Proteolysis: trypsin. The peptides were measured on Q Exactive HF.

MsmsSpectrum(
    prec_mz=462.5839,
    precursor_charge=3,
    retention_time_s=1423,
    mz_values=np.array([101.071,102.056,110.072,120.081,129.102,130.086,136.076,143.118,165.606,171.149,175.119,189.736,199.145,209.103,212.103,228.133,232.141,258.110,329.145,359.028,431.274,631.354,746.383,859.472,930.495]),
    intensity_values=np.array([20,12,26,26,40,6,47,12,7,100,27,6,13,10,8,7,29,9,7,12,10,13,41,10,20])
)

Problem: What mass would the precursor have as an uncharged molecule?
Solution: 1384.730 Da, calculated as (m/z − 1.00728) × 3.

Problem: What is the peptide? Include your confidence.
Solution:
* VVQEALDEAAKGR (0.99)

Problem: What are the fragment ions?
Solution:
101.071,imm(Q)
102.056,imm(E)
171.149,a2
175.119,y1
199.145,b2
228.133,VQ internal
232.141,y2
258.110,QE internal
329.145,QEA internal
431.274,y4
631.354,y6
746.383,y7
859.472,y8
930.495,y9

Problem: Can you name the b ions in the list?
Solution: b2.

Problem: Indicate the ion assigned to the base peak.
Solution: At m/z 171.149: a2, corresponding to the first 2 residues (VV), charge 1+, minus CO.

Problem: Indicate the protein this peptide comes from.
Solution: Multidrug ABC transporter ATP-binding protein (MLI01_17940, A0A4Y4B7Y7, Microbacterium maritypicum), residues 558 to 570 (shared; other genes: 3).